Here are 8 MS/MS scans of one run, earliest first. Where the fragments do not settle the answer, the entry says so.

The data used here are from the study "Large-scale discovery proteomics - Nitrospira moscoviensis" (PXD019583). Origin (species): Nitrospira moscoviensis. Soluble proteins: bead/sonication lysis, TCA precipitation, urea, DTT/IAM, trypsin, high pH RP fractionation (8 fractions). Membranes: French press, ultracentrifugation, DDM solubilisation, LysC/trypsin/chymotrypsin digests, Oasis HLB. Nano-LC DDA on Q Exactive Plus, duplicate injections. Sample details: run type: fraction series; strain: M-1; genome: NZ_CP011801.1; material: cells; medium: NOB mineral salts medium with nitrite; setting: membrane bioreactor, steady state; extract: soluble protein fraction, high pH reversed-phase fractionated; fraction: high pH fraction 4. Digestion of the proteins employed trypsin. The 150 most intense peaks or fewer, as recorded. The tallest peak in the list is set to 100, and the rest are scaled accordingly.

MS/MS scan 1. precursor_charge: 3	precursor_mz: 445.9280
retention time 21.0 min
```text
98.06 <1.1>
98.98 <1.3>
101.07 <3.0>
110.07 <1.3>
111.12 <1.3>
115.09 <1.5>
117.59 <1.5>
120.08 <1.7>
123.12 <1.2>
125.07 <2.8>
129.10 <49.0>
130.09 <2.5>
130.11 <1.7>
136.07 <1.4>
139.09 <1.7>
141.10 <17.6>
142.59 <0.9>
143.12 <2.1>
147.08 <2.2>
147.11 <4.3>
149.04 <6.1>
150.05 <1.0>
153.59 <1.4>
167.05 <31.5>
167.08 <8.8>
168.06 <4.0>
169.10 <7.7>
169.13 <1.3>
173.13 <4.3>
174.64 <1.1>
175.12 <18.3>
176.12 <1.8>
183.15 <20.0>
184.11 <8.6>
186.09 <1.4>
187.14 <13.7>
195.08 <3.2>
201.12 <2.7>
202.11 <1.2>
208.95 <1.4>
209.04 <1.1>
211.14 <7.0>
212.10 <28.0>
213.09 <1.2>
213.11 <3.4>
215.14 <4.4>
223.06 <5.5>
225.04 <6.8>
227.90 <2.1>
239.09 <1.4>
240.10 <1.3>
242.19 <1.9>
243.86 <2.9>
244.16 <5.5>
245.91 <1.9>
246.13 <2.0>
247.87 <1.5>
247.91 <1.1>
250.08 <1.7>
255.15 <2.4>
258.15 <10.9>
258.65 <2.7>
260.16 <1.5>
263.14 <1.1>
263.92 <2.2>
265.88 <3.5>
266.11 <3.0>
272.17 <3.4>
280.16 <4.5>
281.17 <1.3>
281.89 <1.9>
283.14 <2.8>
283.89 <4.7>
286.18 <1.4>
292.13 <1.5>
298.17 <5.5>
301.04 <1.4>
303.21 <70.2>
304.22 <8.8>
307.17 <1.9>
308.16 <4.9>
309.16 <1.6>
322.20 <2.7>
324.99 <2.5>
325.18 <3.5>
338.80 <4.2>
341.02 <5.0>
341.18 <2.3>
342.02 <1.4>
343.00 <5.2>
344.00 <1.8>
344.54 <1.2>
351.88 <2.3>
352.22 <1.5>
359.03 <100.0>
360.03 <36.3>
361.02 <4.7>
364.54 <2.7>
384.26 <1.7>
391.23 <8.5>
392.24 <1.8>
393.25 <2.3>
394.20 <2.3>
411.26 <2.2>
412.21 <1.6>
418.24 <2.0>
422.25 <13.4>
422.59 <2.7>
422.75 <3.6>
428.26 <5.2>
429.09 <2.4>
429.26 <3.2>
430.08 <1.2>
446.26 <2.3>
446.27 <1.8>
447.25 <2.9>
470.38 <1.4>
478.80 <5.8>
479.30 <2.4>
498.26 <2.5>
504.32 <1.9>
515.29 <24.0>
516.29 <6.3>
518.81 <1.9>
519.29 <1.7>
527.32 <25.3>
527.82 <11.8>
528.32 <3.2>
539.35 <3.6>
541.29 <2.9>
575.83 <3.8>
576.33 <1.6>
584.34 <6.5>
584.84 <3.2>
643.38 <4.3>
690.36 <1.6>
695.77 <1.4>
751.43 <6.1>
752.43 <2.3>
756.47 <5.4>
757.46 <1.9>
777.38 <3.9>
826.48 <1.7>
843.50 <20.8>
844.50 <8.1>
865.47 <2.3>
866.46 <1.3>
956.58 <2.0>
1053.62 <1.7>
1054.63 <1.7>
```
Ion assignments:
y1	175.12
y2	303.21
y3	418.24
y4	515.29
y4++	258.15
y5	643.38
y5++	322.20
y6	756.47
y7	843.50
y7++	422.25
y8	956.58
y8++	478.80
y9	1053.62
y9++	527.32
y9+++	351.88
y10++	584.34
b2	169.10
b3	283.14
y2-NH3	286.18
y4-NH3	498.26
y7-NH3	826.48
y9-NH3++	518.81
y10-NH3++	575.83
b3-NH3	266.11
a2	141.10
a3	255.15
internal PIS-H2O	280.16
internal PIS	298.17
internal NPI	325.18
internal KPD	341.18
internal PISL	411.26
internal NPIS	412.21
internal PISLK	539.35
y1 isotope	176.12
y4++ isotope	258.65
internal PIS-H2O isotope	281.17
y2 isotope	304.22
y9+++ isotope	352.22
y7++ isotope	422.75
y8++ isotope	479.30
y4 isotope	516.29
y9++ isotope	527.82
y9++ 2nd isotope	528.32
y10-NH3++ isotope	576.33
y10++ isotope	584.84
y7 isotope	844.50
y9 isotope	1054.63
Interpretation: APNPISLKPDKR
Chance of being right: 99%
Share of listed intensity explained: 39%
Bond coverage: 10 of 11
Source protein: Trigger factor (tig, A0A0K2G6S9)
Measured neutral mass: 1334.762 Da

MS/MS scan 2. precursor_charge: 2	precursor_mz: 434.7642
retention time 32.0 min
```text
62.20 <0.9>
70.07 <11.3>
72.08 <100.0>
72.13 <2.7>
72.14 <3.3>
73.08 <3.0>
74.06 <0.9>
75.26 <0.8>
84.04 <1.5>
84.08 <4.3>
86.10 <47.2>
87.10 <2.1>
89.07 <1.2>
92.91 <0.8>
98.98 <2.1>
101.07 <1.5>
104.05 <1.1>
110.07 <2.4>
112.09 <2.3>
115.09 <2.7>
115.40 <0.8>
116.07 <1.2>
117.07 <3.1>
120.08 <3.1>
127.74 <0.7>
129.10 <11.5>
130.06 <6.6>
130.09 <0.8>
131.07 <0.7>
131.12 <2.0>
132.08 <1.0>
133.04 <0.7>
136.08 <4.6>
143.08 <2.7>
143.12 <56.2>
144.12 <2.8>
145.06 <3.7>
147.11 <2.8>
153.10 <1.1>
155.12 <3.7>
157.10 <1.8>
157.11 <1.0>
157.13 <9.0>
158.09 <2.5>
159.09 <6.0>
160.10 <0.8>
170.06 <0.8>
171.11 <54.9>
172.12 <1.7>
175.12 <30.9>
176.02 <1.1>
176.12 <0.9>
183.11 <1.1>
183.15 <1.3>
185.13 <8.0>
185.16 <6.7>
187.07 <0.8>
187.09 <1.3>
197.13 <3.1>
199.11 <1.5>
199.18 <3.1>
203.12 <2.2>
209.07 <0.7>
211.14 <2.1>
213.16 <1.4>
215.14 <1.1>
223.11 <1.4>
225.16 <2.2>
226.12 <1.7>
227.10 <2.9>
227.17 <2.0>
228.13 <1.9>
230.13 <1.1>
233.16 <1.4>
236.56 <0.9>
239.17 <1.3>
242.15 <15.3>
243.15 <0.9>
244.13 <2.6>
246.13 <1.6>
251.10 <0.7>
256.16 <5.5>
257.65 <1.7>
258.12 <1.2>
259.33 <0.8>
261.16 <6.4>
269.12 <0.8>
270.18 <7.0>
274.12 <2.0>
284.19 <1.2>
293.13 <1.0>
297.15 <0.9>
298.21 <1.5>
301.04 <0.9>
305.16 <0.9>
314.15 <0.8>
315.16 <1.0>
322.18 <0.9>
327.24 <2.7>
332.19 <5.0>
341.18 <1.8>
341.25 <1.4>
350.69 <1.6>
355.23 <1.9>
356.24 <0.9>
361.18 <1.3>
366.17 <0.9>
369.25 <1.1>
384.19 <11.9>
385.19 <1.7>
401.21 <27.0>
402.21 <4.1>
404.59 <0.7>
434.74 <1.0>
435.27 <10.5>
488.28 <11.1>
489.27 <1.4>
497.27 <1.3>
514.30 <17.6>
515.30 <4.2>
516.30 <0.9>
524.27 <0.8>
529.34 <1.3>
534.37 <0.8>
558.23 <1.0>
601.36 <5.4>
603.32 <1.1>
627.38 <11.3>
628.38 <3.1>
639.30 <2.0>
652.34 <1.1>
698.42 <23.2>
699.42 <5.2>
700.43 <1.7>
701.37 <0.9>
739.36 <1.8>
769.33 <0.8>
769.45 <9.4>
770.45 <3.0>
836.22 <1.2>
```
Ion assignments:
y1	175.12
y3	401.21
y4	514.30
y4++	257.65
y5	627.38
y6	698.42
y7	769.45
b2	171.11
b3	242.15
b4	355.23
y1-H2O	157.11
y1-NH3	158.09
y3-NH3	384.19
y4-NH3	497.27
b2-H2O	153.10
a2	143.12
a4	327.24
internal AA-CO	115.09
internal AA	143.08
internal AL-CO	157.13
internal LP-CO	183.15
internal AL	185.13
internal PE-CO	199.11
internal LL-CO	199.18
internal LP	211.14
internal PE	227.10
internal LL	227.17
internal AAL	256.16
internal ALL	298.21
internal AALL	369.25
Imm-P	70.07
Imm-V	72.08
Imm-E-H2O	84.04
Imm-L/I	86.10
Imm-R-NH3	112.09
Imm-V isotope	73.08
Imm-L/I isotope	87.10
a2 isotope	144.12
b2 isotope	172.12
y1 isotope	176.12
b3 isotope	243.15
b4 isotope	356.24
y3-NH3 isotope	385.19
y3 isotope	402.21
y4 isotope	515.30
y5 isotope	628.38
y6 isotope	699.42
y6 2nd isotope	700.43
Interpretation: VAALLPER
Chance of being right: 99%
Share of listed intensity explained: 72%
Bond coverage: 6 of 7
Source protein: DNA translocase FtsK 2 (ftsK, A0A0K2G7I9)
Measured neutral mass: 867.514 Da

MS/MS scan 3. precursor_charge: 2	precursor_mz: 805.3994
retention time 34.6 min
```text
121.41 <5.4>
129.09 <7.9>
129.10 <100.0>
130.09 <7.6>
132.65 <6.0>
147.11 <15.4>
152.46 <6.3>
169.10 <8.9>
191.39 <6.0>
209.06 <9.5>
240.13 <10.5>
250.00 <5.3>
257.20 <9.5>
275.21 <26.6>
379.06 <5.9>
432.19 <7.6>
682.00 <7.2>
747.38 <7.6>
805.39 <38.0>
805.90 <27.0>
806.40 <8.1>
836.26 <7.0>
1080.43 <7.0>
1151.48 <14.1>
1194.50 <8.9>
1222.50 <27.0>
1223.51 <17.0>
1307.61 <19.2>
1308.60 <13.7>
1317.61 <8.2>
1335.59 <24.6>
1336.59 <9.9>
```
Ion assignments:
y1	147.11
y2	275.21
b9	1080.43
b10	1151.48
b11	1222.50
b12	1335.59
y1-H2O	129.10
y1-NH3	130.09
y2-H2O	257.20
precursor++	805.39
precursor++ isotope	805.90
precursor++ 2nd isotope	806.40
b11 isotope	1223.51
b12 isotope	1336.59
Interpretation: EAC[Carbamidomethyl]DFRDSVAAIKK
Chance of being right: 90%
Share of listed intensity explained: 69%
Bond coverage: 5 of 13
Source protein: thioredoxin-dependent peroxiredoxin (bcp, A0A0K2GAH9)
Measured neutral mass: 1608.784 Da

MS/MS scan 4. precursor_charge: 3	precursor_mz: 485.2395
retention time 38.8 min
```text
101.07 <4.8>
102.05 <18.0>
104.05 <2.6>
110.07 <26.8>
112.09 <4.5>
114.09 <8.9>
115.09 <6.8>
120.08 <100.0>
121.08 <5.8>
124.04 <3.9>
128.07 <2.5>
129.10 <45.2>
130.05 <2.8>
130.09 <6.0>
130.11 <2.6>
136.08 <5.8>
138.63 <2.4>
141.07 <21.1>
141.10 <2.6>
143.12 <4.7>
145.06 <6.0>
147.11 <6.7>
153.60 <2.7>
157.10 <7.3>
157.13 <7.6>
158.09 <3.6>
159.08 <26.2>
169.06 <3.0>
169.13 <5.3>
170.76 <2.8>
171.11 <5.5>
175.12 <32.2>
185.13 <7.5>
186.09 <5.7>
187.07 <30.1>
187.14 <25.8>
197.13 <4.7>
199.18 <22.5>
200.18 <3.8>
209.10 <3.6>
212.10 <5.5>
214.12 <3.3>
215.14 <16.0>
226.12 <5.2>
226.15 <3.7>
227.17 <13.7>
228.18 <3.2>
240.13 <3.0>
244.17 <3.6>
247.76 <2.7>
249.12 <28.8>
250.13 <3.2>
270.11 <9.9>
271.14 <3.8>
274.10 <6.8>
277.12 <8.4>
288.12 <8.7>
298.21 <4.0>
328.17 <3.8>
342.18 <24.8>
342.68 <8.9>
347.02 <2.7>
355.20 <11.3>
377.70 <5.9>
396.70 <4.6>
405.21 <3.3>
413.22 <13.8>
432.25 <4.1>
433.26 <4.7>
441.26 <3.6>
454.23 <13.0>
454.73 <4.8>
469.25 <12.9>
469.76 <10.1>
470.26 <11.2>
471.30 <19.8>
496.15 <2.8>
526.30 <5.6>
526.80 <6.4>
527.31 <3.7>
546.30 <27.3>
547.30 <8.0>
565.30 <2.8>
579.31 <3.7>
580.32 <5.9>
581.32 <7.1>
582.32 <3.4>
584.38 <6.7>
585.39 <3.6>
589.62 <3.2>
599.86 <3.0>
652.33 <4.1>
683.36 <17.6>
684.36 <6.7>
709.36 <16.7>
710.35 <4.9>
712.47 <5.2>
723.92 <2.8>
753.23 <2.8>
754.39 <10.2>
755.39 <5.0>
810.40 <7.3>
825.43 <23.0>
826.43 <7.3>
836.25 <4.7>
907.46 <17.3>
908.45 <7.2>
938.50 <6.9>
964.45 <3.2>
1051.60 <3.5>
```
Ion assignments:
y1	175.12
y4	565.30
y5	652.33
y6	709.36
y7	810.40
y8	907.46
y8++	454.23
b2	277.12
y1-NH3	158.09
y4-H2O	547.30
y7-H2O++	396.70
a2	249.12
internal GVN	271.14
Imm-E	102.05
Imm-R-NH3	112.09
Imm-F	120.08
Imm-F isotope	121.08
a2 isotope	250.13
y8++ isotope	454.73
Interpretation: FEGVNPTGSFKDR
Chance of being right: 99%
Share of listed intensity explained: 28%
Bond coverage: 7 of 12
Source protein: Threonine synthase (thrC, A0A0K2GIS5)
Measured neutral mass: 1452.697 Da
Probable co-eluting peptide: GETILIAAHGNSLR, 3+, precursor 484.60. Ions: b2 187.07, b3 288.12, y5 546.30, y6 683.36, y7 754.39, y8 825.43, y10 1051.60

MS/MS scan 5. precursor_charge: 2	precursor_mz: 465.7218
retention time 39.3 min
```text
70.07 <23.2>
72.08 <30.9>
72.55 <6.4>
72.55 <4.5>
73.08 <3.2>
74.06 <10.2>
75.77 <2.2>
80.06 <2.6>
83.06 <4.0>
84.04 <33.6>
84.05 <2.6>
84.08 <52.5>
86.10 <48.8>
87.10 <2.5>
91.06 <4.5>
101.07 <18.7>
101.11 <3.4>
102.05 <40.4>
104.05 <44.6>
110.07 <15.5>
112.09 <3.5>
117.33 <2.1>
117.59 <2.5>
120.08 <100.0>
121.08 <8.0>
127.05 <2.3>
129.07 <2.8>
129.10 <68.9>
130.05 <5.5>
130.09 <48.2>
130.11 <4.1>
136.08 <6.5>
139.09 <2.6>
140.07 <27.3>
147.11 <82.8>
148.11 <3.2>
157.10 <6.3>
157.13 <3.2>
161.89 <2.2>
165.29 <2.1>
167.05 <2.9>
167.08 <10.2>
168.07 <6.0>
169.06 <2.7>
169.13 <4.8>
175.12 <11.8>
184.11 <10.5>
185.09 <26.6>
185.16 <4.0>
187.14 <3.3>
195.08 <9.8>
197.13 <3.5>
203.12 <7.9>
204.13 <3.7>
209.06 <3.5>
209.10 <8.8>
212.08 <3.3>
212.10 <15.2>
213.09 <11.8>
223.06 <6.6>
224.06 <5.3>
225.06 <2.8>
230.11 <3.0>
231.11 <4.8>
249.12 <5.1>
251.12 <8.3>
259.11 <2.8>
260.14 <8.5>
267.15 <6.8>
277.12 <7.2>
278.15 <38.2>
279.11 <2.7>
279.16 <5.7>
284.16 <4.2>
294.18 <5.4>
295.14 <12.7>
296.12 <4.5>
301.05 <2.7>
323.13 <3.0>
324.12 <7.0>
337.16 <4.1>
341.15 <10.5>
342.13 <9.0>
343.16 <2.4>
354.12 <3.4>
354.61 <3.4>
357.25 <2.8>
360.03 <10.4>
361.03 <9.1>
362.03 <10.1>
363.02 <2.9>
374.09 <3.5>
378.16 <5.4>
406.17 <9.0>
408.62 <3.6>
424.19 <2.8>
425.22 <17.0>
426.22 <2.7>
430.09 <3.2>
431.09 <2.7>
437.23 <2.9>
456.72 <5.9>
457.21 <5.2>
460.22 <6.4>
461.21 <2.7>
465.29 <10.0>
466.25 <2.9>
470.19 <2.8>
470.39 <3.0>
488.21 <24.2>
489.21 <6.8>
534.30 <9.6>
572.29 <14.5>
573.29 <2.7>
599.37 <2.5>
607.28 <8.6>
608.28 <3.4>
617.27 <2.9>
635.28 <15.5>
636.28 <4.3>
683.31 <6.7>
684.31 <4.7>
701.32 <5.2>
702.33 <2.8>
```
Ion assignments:
y1	147.11
y2	278.15
y3	425.22
y4	572.29
y5	701.32
b2	230.11
y1-H2O	129.10
y1-NH3	130.09
y2-H2O	260.14
y5-H2O	683.31
y5-NH3	684.31
b2-H2O	212.10
b2-NH3	213.09
b3-H2O	341.15
b3-NH3	342.13
b4-H2O	488.21
b4-NH3	489.21
b5-H2O	635.28
a1	101.07
precursor-H2O++	456.72
internal TEF	378.16
internal EFF-H2O	406.17
internal EFF	424.19
Imm-T	74.06
Imm-E-H2O	84.04
Imm-K-NH3	84.08
Imm-K	101.11
Imm-E	102.05
Imm-M	104.05
Imm-F	120.08
Imm-F isotope	121.08
y1-H2O isotope	130.11
y1 isotope	148.11
y2 isotope	279.16
y3 isotope	426.22
precursor-H2O++ isotope	457.21
y4 isotope	573.29
b5-H2O isotope	636.28
y5 isotope	702.33
Interpretation: QTEFFMK
Chance of being right: 99%
Share of listed intensity explained: 58%
Bond coverage: 5 of 6
Source protein: CBS domain-containing protein (NITMOv2_3858, A0A0K2GH08)
Measured neutral mass: 929.429 Da

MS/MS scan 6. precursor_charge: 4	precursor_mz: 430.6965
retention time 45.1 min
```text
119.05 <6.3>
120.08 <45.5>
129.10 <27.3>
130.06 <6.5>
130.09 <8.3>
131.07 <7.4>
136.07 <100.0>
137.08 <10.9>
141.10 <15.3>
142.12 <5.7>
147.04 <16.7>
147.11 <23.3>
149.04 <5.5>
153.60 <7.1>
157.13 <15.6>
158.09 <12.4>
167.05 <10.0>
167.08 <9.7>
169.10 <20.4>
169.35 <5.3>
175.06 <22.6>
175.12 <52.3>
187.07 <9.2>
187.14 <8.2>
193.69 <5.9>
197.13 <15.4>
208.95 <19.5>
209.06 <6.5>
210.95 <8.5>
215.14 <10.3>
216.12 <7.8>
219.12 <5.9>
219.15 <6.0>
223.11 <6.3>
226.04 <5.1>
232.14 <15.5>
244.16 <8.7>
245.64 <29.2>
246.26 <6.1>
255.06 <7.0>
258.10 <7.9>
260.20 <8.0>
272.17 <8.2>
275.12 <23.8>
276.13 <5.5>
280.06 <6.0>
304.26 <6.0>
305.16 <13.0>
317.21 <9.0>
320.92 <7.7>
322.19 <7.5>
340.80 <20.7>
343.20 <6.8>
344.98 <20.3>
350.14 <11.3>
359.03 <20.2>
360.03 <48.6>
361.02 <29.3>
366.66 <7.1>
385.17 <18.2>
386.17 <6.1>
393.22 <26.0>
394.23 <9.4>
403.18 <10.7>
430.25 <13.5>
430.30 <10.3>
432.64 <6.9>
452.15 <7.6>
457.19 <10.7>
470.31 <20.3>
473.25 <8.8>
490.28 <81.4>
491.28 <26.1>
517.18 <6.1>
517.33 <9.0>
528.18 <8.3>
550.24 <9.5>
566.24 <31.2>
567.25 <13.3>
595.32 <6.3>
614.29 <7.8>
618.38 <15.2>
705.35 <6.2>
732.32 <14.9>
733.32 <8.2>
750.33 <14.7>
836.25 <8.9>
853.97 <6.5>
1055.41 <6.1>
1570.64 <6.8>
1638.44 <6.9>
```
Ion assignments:
y1	175.12
y2	322.19
y3	393.22
y4	490.28
y4++	245.64
b2	275.12
b3	403.18
b4	566.24
b6	750.33
y1-NH3	158.09
y2-NH3	305.16
y4-NH3	473.25
b3-H2O	385.17
b6-H2O	732.32
b6-H2O++	366.66
internal PA-CO	141.10
internal PA	169.10
internal EG	187.07
internal YEG	350.14
Imm-F	120.08
Imm-Y	136.07
Imm-Y isotope	137.08
b2 isotope	276.13
y3 isotope	394.23
y4 isotope	491.28
b4 isotope	567.25
b6-H2O isotope	733.32
Interpretation: HHQYPSYEGMPAFR
Chance of being right: 99%
Share of listed intensity explained: 47%
Bond coverage: 8 of 13
Source protein: Aminotransferase (dapL, A0A0K2G7A0)
Measured neutral mass: 1718.757 Da

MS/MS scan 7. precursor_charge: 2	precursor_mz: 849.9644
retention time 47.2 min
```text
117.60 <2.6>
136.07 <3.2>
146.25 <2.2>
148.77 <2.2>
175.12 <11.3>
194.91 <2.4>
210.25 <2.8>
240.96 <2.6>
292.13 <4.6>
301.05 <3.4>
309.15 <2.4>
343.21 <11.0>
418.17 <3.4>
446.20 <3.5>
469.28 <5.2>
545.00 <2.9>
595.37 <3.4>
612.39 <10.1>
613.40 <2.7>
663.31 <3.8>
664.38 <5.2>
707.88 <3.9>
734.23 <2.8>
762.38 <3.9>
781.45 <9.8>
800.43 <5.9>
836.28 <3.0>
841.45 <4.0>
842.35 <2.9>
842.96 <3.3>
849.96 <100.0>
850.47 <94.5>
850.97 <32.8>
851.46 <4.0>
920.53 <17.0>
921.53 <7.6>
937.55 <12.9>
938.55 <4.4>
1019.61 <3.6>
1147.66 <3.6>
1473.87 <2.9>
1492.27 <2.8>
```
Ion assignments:
y1	175.12
y3	343.21
y5	612.39
y8	937.55
y8++	469.28
y11++	664.38
y12++	707.88
y15++	800.43
b7	663.31
b8	762.38
y5-NH3	595.37
y8-NH3	920.53
y9-NH3	1019.61
y10-NH3	1147.66
precursor-NH3++	841.45
precursor++	849.96
internal YQ	292.13
Imm-Y	136.07
y5 isotope	613.40
precursor++ isotope	850.47
precursor++ 2nd isotope	850.97
precursor++ 3rd isotope	851.46
y8-NH3 isotope	921.53
y8 isotope	938.55
Interpretation: VGGASYQVPVEIRPAR
Chance of being right: 99%
Share of listed intensity explained: 86%
Bond coverage: 8 of 15
Source protein: Small ribosomal subunit protein uS7 (rpsG, A0A0K2G9L3)
Measured neutral mass: 1697.914 Da

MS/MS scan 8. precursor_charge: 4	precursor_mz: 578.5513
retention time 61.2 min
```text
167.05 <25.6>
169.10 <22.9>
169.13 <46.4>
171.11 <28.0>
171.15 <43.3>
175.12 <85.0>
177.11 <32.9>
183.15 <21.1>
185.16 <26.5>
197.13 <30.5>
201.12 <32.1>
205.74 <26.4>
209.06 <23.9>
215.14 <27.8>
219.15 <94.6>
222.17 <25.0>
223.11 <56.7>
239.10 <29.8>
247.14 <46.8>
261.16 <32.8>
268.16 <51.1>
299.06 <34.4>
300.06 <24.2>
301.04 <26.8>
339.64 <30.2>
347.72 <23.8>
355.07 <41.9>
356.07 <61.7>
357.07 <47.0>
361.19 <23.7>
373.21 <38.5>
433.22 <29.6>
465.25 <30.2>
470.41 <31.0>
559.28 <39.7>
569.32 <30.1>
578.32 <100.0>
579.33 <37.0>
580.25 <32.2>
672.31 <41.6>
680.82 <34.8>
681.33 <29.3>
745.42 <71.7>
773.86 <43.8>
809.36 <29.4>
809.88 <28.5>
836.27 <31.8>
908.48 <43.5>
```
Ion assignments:
y1	175.12
y10++	559.28
y12++	680.82
y14++	773.86
y12-NH3++	672.31
b3-H2O	268.16
a2	171.15
y12++ isotope	681.33
Interpretation: VVSLVPVAADQDGETVDVADRR
Chance of being right: 60%
Alternative assignments: anything else, 40%
Measured neutral mass: 2310.176 Da